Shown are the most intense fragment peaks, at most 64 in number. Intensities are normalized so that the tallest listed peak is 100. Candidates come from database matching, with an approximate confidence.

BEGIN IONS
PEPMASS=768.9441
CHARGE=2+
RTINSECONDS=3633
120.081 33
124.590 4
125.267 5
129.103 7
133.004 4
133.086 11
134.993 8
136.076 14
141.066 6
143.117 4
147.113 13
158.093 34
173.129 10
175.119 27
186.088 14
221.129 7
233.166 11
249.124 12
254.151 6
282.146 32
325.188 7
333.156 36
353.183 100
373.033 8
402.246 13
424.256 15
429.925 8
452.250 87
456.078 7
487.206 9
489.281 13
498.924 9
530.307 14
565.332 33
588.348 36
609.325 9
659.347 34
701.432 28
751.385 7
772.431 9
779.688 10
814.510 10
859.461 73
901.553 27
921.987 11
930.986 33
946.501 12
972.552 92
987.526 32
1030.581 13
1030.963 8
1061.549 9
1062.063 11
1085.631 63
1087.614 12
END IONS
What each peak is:
y1 +R 175.119
y3 +QV 402.246
y4 +Q 530.307
y5 +E 659.347
y6 +L 772.431
y7 +S 859.461
y8 +L 972.552
y9 +I 1085.631
b3 +(-17.03)-QAV 282.146
b4 +A 353.183
b5 +V 452.250
b6 +I 565.332
y1-NH3 158.093
a3 254.151
a4 325.188
a5 424.256
Best hit: (-17.03)-QAVAVILSLEQQVR
Estimated confidence: 99%
Also possible: none close
Chemical formula: C68H117N19O21 | Precursor mass error: +4.2 ppm | Intensity explained: 55% | Backbone bonds with an ion: 10 of 13 | Precursor neutral mass: 1535.874 Da

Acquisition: The sample originates from Homo sapiens. Precursors were fragmented using HCD.